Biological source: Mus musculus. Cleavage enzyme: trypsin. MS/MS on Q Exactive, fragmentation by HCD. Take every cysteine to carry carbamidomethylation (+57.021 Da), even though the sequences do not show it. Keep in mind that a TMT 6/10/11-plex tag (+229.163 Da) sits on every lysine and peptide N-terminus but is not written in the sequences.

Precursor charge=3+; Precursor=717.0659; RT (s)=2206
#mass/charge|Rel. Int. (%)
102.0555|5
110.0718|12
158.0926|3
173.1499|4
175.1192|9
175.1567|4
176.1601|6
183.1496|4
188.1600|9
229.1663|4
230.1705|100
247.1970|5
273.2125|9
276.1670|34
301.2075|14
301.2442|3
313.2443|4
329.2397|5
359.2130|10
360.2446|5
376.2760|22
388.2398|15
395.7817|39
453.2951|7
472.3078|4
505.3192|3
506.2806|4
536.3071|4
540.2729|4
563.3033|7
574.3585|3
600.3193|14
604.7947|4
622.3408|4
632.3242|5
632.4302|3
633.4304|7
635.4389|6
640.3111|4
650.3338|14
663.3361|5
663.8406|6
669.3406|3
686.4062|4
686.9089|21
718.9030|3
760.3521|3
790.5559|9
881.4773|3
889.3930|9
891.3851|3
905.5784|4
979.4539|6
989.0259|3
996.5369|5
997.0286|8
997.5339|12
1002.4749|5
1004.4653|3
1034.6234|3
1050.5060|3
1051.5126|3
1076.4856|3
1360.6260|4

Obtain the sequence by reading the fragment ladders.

A neutral mass of 2148.176 Da follows from the precursor at m/z 717.0659 with charge 3+.

The y-ion series, read from the C-terminus, with a start of 19.018 (water plus a proton):
y1 376.2760: +357.2582 = K(+229.16)
y3 790.5559: +414.2799 = a gap that could be G + K(+229.16)
y4 905.5784: +115.0225 = D
y5 1034.6234: +129.0450 = E
Beyond the last y ion, up to the whole peptide (MH+): 1114.56 = a stretch that the mass alone does not identify

b ladder as read from the N-terminus, with a proton (1.007) as the base:
b1 301.2075: +300.2002 = A with the terminal +229.16
b2 388.2398: +87.0323 = S
b4 600.3193: +212.0795 = a gap that could be D + P
b5 760.3521: +160.0328 = C(+57.02)
b6 889.3930: +129.0409 = E
b7 1002.4749: +113.0819 = L/I

Joining the ladders at b 1002.4749 and y 1034.6234: 113.09 = L/I

Combined: AS[gap 212.0795]CELLED[gap 414.2799]K. These steps give only the mass of each gap. L stands for leucine or isoleucine, which have the same mass.

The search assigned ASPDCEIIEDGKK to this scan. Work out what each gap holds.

PD weighs 212.080, for the gap of 212.0795.
GK(tmt) weighs 414.279, for the gap of 414.2799.
Peptide mass: 2148.171 Da (calculated).

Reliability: 99%
Peak labels: 376.2760 [y1+]; 790.5559 [y3+]; 395.7817 [y3++]; 905.5784 [y4+]; 453.2951 [y4++]; 1034.6234 [y5+]; 574.3585 [y6++]; 881.4773 [y11++]; 301.2075 [b1+]; 388.2398 [b2+]; 600.3193 [b4+]; 760.3521 [b5+]; 889.3930 [b6+]; 1002.4749 [b7+]; 686.9089 [y8-NH3++]; 273.2125 [a1+]; 360.2446 [a2+]; 102.0555 [immonium E]; 230.1705 [intact tag]